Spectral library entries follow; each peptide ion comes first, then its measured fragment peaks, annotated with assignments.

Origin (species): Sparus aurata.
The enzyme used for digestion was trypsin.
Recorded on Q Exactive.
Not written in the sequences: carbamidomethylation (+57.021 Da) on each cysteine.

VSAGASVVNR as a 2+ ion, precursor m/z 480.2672
mass=72.081, height=100 [immonium V] / mass=173.128, height=91 / mass=70.066, height=57 /
mass=84.081, height=41 / mass=86.097, height=40 / mass=129.102, height=38 /
mass=175.119, height=29 [y1] / mass=201.123, height=27 / mass=110.072, height=25 /
mass=159.113, height=24 [a2] / mass=574.330, height=23 [y5] / mass=187.108, height=19 [b2] /
mass=147.113, height=18 / mass=702.387, height=16 [y7] / mass=84.045, height=16 /
mass=186.087, height=15 / mass=404.214, height=15 / mass=169.097, height=15 [b2-H2O] /
mass=463.700, height=14 / mass=758.359, height=14 / mass=388.230, height=14 [y3] /
mass=101.071, height=12 / mass=104.053, height=12 / mass=301.186, height=12 /
mass=627.321, height=12 / mass=240.134, height=12 [b3-H2O] / mass=773.425, height=12 [y8] /
mass=130.086, height=11 / mass=423.704, height=11 / mass=270.648, height=10 /
mass=169.060, height=10 / mass=131.081, height=9 / mass=159.076, height=9 /
mass=216.098, height=9 [internal SAG] / mass=102.055, height=9 / mass=74.061, height=9 /
mass=306.108, height=8 / mass=540.289, height=8 / mass=379.684, height=8 /
mass=487.299, height=8 [y4] / mass=120.081, height=8 / mass=314.163, height=7 /
mass=287.135, height=7 [internal SAGA] / mass=403.229, height=7 / mass=293.077, height=6 /
mass=75.056, height=6 / mass=129.066, height=6 / mass=244.165, height=6 /
mass=645.368, height=6 [y6] / mass=333.176, height=6 / mass=136.076, height=6 /
mass=213.087, height=5 / mass=634.324, height=5 / mass=112.087, height=5 [immonium R-NH3] /
mass=195.076, height=5 / mass=141.102, height=5 / mass=141.066, height=5 /
mass=115.087, height=5 / mass=87.056, height=5 [immonium N] / mass=128.107, height=5 /
mass=212.103, height=4 / mass=555.359, height=4 / mass=319.173, height=4 /
mass=155.118, height=4
Probability correct: 99%